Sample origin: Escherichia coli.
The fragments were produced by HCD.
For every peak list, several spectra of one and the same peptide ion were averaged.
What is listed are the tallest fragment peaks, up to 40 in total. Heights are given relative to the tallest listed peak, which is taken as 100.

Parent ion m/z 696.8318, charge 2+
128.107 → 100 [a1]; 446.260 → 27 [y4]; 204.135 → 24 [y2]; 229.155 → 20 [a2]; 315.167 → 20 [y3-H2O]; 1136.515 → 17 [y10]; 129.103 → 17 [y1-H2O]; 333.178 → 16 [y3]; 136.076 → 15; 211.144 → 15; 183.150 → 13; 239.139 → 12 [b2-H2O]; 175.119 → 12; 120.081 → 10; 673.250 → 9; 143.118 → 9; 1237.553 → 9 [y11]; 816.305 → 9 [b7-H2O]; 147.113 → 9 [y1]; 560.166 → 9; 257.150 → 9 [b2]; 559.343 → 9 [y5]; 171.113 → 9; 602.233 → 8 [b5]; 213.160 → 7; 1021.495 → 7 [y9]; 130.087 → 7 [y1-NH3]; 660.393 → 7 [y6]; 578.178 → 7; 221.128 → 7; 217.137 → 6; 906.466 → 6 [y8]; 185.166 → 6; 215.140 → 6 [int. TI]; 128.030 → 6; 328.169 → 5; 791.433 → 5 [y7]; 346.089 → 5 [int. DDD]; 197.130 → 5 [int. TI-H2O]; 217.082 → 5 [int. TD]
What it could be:
#1 [Acetyl]-LTDDDMTIIEGK: 0.99
Mods: acetylation on the N-terminus | Monoisotopic mass: 1391.6490 Da | Bonds covered: 11 of 11 | Protein match: UPF0337 protein YjbJ (yjbJ, P68206) | Residues: 24-35 | Species: Escherichia coli | Stretches of unproven order: none